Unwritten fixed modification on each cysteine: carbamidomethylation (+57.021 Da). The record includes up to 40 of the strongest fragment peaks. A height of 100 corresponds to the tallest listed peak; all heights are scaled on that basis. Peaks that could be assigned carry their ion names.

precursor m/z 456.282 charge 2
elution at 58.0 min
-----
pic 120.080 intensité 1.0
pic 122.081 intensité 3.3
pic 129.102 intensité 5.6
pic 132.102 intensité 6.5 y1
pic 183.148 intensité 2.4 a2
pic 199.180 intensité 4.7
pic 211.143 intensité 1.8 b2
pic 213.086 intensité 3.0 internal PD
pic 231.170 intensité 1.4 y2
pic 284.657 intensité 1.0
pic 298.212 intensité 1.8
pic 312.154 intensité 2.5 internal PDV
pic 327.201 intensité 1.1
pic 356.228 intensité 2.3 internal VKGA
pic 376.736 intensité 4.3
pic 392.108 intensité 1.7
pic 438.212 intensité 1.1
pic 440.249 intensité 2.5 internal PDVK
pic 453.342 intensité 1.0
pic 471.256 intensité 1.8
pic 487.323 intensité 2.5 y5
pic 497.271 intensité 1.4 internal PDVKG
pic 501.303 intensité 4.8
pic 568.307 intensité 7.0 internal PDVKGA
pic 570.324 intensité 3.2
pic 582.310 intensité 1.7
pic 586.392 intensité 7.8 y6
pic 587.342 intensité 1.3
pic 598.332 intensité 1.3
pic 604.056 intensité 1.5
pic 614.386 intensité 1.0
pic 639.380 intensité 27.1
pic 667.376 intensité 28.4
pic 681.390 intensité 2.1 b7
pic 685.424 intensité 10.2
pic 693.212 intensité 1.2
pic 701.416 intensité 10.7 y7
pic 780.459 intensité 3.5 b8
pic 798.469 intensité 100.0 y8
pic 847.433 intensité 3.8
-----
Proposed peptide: IPDVKGAVL
Match probability: 0.75
Not ruled out: LPGDKGLVL - 0.20
Observed mass: 910.549 Da

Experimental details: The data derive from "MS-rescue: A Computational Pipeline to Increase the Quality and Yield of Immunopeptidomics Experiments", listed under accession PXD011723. Species sampled: Homo sapiens. No protease digestion was performed before the peptides were measured. The mass spectrometer was Orbitrap Fusion Lumos.